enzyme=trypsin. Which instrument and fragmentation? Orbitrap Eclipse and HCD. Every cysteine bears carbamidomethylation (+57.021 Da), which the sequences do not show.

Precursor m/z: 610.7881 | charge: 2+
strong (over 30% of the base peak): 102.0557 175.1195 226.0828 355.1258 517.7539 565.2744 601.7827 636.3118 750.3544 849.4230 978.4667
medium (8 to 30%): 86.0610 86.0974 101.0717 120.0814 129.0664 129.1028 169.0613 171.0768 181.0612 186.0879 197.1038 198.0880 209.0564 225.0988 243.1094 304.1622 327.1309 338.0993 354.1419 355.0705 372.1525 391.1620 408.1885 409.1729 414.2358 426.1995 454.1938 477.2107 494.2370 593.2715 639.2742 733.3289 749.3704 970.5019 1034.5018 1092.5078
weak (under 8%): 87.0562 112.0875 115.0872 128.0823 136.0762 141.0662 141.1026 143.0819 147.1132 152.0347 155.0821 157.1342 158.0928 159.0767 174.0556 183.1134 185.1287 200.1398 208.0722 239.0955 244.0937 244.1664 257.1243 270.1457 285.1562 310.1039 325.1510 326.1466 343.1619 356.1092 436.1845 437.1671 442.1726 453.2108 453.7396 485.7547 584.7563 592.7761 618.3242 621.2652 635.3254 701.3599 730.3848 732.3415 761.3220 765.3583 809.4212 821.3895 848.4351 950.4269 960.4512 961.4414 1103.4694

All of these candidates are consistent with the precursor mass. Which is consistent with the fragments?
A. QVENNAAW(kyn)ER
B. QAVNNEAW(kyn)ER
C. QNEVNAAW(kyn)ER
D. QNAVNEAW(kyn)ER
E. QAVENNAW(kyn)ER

C, QNEVNAAW(kyn)ER. The b and y ion matches total 7 for A, 5 for B, 11 for C, 7 for D and 5 for E.

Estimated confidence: probable
Peak annotations: 87.0562 -> immonium N | 101.0717 -> a1 | 102.0557 -> immonium E | 112.0875 -> immonium R-NH3 | 115.0872 -> internal-AA-CO | 143.0819 -> internal-AA | 158.0928 -> y1-NH3 | 175.1195 -> y1 | 186.0879 -> internal-NA | 225.0988 -> b2-H2O | 226.0828 -> b2-NH3 | 243.1094 -> b2 | 244.0937 -> internal-NE | 257.1243 -> internal-NAA | 285.1562 -> internal-VNA | 304.1622 -> y2 | 325.1510 -> internal-NEV-H2O | 343.1619 -> internal-NEV | 354.1419 -> b3-H2O | 355.1258 -> b3-NH3 | 372.1525 -> b3 | 391.1620 -> internal-AW(kyn)E | 453.2108 -> b4-H2O | 454.1938 -> b4-NH3 | 477.2107 -> y3-NH3 | 494.2370 -> y3 | 565.2744 -> y4 | 601.7827 -> precursor-H2O^2 | 636.3118 -> y5 | 639.2742 -> b6-NH3 | 732.3415 -> y6-H2O | 733.3289 -> y6-NH3 | 750.3544 -> y6 | 849.4230 -> y7 | 960.4512 -> y8-H2O | 961.4414 -> y8-NH3 | 978.4667 -> y8 | 1092.5078 -> y9